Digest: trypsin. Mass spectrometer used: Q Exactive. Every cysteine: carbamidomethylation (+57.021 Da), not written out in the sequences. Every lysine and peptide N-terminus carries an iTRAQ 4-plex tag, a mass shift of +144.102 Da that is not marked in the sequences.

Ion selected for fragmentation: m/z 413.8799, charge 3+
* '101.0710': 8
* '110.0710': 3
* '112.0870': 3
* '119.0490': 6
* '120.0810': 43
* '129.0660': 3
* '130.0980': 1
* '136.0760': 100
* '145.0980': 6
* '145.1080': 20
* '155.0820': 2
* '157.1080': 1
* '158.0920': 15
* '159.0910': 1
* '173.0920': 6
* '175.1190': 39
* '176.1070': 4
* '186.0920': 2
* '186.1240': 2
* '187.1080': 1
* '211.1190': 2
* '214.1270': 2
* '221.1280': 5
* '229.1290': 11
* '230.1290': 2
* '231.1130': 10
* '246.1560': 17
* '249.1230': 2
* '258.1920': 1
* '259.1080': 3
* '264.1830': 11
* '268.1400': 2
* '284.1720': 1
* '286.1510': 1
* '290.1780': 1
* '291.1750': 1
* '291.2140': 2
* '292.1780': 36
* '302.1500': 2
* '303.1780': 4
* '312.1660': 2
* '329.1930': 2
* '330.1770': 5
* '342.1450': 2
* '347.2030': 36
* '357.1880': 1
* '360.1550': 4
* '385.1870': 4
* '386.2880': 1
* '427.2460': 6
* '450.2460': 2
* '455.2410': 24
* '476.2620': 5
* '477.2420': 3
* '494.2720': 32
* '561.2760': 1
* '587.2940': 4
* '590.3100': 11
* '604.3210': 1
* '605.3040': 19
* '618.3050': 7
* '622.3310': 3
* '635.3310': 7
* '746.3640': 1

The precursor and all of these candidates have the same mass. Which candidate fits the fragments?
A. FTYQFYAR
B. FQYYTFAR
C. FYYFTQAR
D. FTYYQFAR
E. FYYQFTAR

FYYQFTAR, candidate E. The b and y ions that match come to 3 for A, 5 for B, 6 for C, 3 for D and 9 for E.

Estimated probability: 99%
Identified fragments: {"175.1190": "y1", "246.1560": "y2", "347.2030": "y3", "494.2720": "y4", "622.3310": "y5", "292.1780": "b1", "455.2410": "b2", "618.3050": "b3", "746.3640": "b4", "157.1080": "y1-H2O", "158.0920": "y1-NH3", "229.1290": "y2-NH3", "329.1930": "y3-H2O", "330.1770": "y3-NH3", "476.2620": "y4-H2O", "477.2420": "y4-NH3", "604.3210": "y5-H2O", "605.3040": "y5-NH3", "264.1830": "a1", "427.2460": "a2", "590.3100": "a3", "145.0980": "int. TA-CO", "155.0820": "int. TA-H2O", "173.0920": "int. TA", "221.1280": "int. FT-CO", "231.1130": "int. FT-H2O", "249.1230": "int. FT", "101.0710": "imm(Q)", "112.0870": "imm(R-NH3)", "120.0810": "imm(F)", "136.0760": "imm(Y)", "145.1080": "whole tag"}